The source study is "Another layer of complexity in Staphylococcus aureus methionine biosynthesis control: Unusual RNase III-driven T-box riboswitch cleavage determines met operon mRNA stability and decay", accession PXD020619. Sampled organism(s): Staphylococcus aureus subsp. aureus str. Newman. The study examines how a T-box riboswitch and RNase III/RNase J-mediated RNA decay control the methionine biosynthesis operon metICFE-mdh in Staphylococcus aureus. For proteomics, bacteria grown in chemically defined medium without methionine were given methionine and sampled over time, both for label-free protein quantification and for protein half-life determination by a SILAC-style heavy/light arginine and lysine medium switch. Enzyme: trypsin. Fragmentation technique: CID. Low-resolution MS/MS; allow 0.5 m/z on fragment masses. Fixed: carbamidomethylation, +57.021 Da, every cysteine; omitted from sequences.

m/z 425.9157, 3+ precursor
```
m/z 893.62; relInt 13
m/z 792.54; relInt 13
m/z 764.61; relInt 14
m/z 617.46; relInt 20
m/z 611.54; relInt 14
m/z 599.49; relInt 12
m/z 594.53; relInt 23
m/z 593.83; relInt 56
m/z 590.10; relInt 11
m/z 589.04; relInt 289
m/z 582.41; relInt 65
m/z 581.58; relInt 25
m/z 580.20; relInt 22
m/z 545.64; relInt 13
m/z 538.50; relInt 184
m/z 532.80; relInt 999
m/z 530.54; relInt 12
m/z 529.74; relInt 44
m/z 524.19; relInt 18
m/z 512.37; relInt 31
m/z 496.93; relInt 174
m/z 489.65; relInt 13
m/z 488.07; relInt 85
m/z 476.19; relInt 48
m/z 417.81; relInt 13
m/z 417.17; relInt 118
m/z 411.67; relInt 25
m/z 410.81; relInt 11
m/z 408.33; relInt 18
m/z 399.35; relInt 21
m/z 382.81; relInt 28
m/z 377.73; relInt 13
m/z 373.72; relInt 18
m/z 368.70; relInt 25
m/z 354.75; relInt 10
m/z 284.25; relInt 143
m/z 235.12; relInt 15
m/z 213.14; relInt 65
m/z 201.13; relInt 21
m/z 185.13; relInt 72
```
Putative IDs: none found
Measured neutral mass: 1274.725 Da